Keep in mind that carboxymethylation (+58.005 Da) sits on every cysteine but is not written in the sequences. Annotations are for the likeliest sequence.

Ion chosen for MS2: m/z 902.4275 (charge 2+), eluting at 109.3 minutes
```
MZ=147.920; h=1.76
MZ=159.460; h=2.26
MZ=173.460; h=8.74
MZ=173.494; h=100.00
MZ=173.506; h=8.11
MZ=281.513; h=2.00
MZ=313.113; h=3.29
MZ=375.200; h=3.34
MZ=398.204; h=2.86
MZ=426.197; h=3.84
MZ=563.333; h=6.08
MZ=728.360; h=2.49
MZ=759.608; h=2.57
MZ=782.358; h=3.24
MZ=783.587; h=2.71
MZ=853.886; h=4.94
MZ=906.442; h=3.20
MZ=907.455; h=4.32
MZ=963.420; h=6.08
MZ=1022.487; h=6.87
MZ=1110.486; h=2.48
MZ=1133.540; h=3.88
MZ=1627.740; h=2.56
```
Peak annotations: [(375.20, "y3"), (907.46, "y8"), (1022.49, "y9"), (313.11, "b3"), (426.20, "b4"), (782.36, "b7"), (398.20, "a4")]
Proposed sequence: [-17.0265]-QSNLENLDQAFSVAER, good, 90%
Chemical formula: C76H118N22O29
Calculated mass: 1802.8435 Da
Precursor mass error: -1.7 ppm
Measured neutral mass: 1802.840 Da

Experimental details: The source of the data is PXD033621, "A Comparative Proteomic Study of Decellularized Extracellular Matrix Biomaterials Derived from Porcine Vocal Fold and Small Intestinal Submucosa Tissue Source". Sample from Sus scrofa. Recorded for this sample: material: vocal fold; treatment: decellularized. Protease for the digest: trypsin. The mass spectrometer used for acquisition was Orbitrap Fusion.